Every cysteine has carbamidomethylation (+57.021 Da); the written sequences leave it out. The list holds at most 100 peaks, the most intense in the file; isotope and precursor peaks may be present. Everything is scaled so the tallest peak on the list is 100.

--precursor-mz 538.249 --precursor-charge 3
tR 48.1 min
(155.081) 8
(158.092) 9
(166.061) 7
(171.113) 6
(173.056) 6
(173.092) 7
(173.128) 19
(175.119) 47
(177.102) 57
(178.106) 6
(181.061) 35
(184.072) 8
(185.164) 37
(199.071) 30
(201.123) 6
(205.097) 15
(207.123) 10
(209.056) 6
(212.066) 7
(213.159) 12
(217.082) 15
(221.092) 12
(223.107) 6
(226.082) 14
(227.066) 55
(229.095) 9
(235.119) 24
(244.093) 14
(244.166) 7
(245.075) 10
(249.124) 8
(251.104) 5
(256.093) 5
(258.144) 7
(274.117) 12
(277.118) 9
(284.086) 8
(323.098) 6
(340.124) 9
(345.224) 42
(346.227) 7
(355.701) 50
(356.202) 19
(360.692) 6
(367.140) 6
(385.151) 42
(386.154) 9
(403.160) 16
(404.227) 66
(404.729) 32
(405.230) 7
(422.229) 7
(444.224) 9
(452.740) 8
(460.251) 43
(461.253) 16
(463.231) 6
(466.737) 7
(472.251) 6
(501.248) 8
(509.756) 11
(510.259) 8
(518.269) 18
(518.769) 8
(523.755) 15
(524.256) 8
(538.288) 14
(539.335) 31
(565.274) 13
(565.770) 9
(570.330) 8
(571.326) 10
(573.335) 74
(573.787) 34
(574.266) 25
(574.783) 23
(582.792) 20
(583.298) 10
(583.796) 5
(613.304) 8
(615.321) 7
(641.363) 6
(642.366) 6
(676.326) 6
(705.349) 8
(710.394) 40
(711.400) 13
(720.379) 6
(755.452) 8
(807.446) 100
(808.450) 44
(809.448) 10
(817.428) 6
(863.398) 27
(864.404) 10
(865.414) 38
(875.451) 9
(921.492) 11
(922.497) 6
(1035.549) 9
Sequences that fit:
- EDGFENNPHLDAVR [99%]
Formula: C68H101N21O25; Monoisotopic mass: 1611.7277 Da; Matched intensity: 60%; Neutral mass: 1611.725 Da; Residues the ladder does not order: E1-D2, G3-F4, A12-V13
Peak assignments: 807.446 y7+; 573.335 y5+; 404.227 y7++; 177.102 internal-GF-CO; 227.066 b2-H2O+; 355.701 y6++; 175.119 y1+; 808.450 y7+ isotope; 460.251 y4+; 345.224 y3+; 710.394 y6+; 573.787 y10-H2O++; 404.729 y7++ isotope; 235.119 internal-PH; 582.792 y10++; 356.202 y6++ isotope; 518.269 y9++; 461.253 y4+ isotope; 217.082 a2+; 205.097 internal-GF; 226.082 internal-EN-H2O; 244.093 internal-EN; 711.400 y6+ isotope; 509.756 y9-NH3++; 921.492 y8+; 245.075 b2+; 583.298 y10++ isotope; 809.448 y7+ 2nd isotope; 207.123 internal-PH-CO; 158.092 y1-NH3+; 229.095 internal-NN; 277.118 internal-FE; 510.259 y9-NH3++ isotope; 518.769 y9++ isotope; 284.086 b3-H2O+; 249.124 internal-FE-CO; 346.227 y3+ isotope; 405.230 y7++ 2nd isotope; 173.056 internal-DG; 463.231 internal-PHLD; 178.106 internal-GF-CO isotope; 676.326 y12-NH3++; 922.497 y8+ isotope; 171.113 internal-AV; 583.796 y10++ 2nd isotope

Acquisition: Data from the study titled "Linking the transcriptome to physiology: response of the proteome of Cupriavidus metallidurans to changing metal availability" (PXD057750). Biological source: Cupriavidus metallidurans CH34. Recorded for this sample: medium: Tris-buffered mineral salt medium with sodium gluconate. Protein cleavage by trypsin. Spectra from Orbitrap Exploris 480, fragmentation method HCD.